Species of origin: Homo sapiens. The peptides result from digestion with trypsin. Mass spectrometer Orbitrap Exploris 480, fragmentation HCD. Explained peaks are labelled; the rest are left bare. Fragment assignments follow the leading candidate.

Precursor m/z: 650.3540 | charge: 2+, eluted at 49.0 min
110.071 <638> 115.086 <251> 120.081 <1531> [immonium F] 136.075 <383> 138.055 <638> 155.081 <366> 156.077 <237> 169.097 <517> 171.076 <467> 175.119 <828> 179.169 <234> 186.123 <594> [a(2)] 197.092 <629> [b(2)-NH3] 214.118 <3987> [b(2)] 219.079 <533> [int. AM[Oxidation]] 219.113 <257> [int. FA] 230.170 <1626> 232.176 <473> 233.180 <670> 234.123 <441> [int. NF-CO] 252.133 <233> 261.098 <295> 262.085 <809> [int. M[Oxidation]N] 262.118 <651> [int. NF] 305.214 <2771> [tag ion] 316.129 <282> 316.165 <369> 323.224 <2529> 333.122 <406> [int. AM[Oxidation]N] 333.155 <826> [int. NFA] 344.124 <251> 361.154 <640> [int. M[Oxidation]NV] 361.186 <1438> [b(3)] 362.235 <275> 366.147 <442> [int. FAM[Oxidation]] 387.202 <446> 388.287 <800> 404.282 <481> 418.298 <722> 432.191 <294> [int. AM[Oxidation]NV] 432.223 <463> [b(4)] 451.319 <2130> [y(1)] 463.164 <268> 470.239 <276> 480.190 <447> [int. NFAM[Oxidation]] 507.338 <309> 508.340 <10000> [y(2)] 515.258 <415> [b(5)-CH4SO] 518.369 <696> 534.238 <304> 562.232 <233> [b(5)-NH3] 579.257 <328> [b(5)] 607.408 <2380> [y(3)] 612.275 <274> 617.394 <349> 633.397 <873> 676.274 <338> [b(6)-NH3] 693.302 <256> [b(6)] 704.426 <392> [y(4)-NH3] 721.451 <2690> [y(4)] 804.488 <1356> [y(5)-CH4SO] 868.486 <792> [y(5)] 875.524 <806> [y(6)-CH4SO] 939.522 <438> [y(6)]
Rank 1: VNFAM[Oxidation]NVGK[TMTpro], 0.99
Mods: oxidation on M5 and a TMTpro tag on K9 | Elemental formula: C51[13C]7H95N13[15N]2O16S | Calculated monoisotopic mass: 1298.6977 Da | Precursor mass error: -3.3 ppm | Matched intensity: 70% | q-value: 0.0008 | Protein: Pyruvate kinase PKM (PKM, P14618) | Organism: Homo sapiens | Order not shown by the fragments: V1-N2